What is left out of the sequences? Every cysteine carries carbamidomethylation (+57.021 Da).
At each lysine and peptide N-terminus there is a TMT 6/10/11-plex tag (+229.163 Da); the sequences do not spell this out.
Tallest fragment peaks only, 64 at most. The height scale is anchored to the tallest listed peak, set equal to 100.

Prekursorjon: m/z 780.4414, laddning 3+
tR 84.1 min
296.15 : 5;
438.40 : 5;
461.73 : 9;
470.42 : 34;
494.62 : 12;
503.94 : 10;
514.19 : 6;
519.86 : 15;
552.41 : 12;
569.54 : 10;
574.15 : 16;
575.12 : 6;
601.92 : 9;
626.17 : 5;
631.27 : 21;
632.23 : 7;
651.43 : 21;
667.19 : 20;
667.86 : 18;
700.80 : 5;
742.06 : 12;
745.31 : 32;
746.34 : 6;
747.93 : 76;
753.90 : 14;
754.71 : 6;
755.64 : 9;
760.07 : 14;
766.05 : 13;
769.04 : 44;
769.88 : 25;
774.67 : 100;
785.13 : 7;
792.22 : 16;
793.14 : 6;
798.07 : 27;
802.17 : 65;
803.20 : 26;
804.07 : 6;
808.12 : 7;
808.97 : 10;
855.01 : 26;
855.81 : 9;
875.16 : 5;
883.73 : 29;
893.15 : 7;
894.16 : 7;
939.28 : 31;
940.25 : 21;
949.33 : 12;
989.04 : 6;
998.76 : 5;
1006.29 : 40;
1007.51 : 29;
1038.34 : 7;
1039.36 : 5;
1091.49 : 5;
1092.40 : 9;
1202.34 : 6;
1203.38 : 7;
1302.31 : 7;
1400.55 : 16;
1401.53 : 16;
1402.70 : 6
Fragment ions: 574.15 y3, 631.27 y4, 745.31 y5, 802.17 y6, 939.28 y7, 470.42 y7²⁺, 1038.34 y8, 519.86 y8²⁺, 569.54 y9²⁺, 667.19 y11²⁺, 949.33 y16²⁺, 514.19 b3, 792.22 b5, 893.15 b6, 1006.29 b7, 1202.34 b9, 601.92 b9²⁺, 651.43 b10²⁺, 1400.55 b11, 700.80 b11²⁺, 769.04 b12²⁺, 798.07 b13²⁺, 855.01 b14²⁺, 883.73 b15²⁺, 785.13 y6-NH3, 875.16 b6-H2O, 575.12 y3 13C, 632.23 y4 13C, 746.34 y5 13C, 793.14 b5 13C, 803.20 y6 13C, 940.25 y7 13C, 1039.36 y8 13C, 1401.53 b11 13C
Sequence: NVAYDTLPVVVHGNGPTK
ID confidence: very strong
PTMs: only the fixed ones | Monoisotopic mass: 2338.3051 Da | Precursor mass error: -1.2 ppm | Matched intensity: 58% | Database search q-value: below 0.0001 | Source protein: Multifunctional procollagen lysine hydroxylase and glycosyltransferase LH3 (Plod3, Q9R0E1) | Location: 245-262 | Observed mass: 2338.302 Da | Order not fixed by the main ion series: N1-V2, Y4-D5, P8-V9, P16-K18

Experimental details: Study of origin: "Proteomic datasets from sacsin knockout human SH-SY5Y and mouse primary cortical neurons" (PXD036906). Species: Mus musculus. The sample was digested using trypsin. Precursors were fragmented using CID. Fragment tolerance: 0.5 m/z.